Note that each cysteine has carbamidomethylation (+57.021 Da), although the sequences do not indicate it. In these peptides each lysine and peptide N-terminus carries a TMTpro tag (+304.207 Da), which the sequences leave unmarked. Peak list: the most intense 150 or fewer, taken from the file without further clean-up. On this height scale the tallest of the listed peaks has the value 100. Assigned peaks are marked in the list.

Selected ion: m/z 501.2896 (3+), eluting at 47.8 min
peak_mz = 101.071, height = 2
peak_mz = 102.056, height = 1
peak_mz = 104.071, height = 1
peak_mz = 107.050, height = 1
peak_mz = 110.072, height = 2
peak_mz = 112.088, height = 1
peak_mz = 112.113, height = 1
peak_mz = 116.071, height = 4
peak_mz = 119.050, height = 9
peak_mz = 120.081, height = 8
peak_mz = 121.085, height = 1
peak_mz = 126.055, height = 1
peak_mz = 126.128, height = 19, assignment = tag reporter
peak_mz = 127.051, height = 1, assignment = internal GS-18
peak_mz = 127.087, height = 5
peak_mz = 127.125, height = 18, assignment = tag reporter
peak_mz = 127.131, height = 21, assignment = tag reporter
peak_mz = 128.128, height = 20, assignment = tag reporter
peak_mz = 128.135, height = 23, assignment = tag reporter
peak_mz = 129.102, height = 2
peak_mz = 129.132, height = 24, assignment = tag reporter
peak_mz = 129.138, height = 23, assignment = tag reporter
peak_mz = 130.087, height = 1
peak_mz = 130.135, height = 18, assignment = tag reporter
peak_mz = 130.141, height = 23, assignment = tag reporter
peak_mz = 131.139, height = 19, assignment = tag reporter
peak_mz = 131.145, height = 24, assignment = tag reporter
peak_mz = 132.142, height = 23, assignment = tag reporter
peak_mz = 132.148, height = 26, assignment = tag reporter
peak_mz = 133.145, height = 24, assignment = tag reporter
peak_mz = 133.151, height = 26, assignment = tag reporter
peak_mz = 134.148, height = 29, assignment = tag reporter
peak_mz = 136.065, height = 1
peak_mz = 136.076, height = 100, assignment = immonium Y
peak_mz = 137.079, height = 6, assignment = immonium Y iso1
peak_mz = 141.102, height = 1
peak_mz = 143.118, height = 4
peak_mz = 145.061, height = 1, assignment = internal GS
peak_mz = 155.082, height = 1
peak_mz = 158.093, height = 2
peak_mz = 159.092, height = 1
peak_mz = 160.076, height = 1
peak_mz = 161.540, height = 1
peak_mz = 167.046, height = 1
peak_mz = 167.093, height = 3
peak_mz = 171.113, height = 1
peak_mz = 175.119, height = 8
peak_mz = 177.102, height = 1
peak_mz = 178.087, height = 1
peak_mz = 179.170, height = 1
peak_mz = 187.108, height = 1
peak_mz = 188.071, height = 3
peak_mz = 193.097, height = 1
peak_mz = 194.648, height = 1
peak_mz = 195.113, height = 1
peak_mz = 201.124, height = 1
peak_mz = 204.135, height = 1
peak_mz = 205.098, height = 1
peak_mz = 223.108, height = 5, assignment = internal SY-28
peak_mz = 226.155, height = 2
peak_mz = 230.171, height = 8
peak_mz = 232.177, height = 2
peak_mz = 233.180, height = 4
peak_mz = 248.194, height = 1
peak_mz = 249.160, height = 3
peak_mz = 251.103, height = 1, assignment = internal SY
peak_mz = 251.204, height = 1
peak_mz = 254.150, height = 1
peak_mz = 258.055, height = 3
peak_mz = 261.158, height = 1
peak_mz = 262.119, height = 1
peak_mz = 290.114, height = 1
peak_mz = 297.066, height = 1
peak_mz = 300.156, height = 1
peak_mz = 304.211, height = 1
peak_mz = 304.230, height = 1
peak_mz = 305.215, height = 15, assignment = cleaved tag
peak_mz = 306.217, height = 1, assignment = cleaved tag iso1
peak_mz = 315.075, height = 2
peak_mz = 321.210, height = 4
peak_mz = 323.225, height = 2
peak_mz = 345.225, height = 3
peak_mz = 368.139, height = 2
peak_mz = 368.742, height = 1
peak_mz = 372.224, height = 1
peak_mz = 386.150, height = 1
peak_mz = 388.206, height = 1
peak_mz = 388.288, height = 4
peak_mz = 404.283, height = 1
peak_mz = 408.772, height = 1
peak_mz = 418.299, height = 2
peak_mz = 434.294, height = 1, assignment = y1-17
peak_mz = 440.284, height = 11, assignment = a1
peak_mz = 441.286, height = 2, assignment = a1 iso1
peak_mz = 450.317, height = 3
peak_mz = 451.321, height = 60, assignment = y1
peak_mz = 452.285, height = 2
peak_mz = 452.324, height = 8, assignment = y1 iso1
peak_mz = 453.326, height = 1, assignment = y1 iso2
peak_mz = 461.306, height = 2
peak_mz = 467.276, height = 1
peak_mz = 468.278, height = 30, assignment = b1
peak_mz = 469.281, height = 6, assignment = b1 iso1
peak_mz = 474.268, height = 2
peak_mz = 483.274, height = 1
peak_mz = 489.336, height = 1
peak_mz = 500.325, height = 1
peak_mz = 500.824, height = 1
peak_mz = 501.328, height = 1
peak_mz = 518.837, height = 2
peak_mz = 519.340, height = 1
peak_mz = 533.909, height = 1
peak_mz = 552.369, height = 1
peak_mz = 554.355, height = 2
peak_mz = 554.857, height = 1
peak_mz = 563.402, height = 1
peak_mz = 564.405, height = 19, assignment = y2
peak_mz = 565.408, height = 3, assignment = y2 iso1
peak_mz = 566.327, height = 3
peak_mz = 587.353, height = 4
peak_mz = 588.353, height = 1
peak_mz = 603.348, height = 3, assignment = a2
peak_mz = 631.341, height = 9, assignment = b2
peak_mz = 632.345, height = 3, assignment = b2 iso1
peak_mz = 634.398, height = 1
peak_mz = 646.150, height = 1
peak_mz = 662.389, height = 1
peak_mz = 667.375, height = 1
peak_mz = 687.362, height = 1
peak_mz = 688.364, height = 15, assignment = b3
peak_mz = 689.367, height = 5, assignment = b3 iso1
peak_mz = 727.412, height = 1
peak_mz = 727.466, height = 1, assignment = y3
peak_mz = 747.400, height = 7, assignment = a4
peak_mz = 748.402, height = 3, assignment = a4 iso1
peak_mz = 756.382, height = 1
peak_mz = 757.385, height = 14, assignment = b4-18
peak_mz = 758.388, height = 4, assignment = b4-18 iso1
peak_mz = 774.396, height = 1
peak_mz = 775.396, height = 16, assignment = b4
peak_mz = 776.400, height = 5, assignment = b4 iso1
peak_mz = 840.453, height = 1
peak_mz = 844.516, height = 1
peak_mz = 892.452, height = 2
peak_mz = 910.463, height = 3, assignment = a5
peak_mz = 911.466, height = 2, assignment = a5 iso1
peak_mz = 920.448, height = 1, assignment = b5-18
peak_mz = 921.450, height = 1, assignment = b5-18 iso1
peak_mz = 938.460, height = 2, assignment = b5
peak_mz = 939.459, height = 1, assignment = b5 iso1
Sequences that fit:
#1 YYGSYLK - 0.99
Mods: only the fixed ones; Monoisotopic mass: 1500.8474 Da; Explained intensity: 80%; Bonds covered: 6 of 6; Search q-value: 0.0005; Observed mass: 1500.847 Da; Residues the ladder does not order: none

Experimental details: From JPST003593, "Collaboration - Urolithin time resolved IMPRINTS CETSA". The sample was obtained from Homo sapiens. Experimental condition: strain: HEK293; material: cells; fraction: 18. Enzymatic digestion was performed using trypsin. Tandem mass spectra were obtained on Q Exactive by means of HCD fragmentation.